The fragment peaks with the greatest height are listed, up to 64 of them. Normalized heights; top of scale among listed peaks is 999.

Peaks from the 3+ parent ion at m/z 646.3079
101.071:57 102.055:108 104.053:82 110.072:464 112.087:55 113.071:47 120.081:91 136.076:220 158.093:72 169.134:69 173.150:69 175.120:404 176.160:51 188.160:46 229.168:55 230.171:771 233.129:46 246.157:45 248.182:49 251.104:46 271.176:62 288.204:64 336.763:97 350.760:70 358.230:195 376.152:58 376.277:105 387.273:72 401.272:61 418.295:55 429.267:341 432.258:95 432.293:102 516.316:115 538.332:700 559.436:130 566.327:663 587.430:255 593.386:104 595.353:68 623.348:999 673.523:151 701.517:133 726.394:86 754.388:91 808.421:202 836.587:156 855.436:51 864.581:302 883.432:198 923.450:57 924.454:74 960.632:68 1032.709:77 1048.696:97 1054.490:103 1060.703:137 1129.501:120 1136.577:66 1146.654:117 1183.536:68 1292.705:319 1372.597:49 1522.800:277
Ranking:
1) (+229.16)-QAHGMEMDYEEVIR (confidence 0.99)
PTMs: a TMT 6/10/11-plex tag on the N-terminus | Bond coverage: 12 of 13 | Protein match: Syntaxin-binding protein 4 (STXBP4, Q6ZWJ1) | Protein positions: 362-375 | Measured neutral mass: 1935.902 Da
Fragment matches:
- 623.348: b4
- 230.171: tag ion
- 538.332: a3
- 566.327: b3
- 110.072: immonium H
- 175.120: y1
- 429.267: b2
- 136.076: immonium Y
- 808.421: y6
- 883.432: b6
- 358.230: b1
- 1129.501: b8
- 516.316: y4
- 102.055: immonium E
- 1054.490: y8
- 754.388: b5
- 726.394: a5
- 104.053: immonium M
- 158.093: y1-NH3
- 387.273: y3
- 595.353: a4
- 1183.536: y9
- 288.204: y2
- 271.176: y2-NH3
- 401.272: a2
- 923.450: y7
- 101.071: immonium Q
- 112.087: immonium R-NH3
- 855.436: a6

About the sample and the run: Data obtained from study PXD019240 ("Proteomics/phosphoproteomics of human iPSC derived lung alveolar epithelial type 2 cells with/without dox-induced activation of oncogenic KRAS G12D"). Taxonomy: Homo sapiens. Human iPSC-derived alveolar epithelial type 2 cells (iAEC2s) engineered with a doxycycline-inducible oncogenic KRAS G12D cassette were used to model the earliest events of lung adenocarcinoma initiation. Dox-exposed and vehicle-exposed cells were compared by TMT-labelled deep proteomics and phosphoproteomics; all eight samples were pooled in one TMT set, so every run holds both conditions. The proteins had been digested by trypsin. MS used: Q Exactive HF-X. Fragment peaks have been charge-reduced to 1+ wherever their charge could be determined.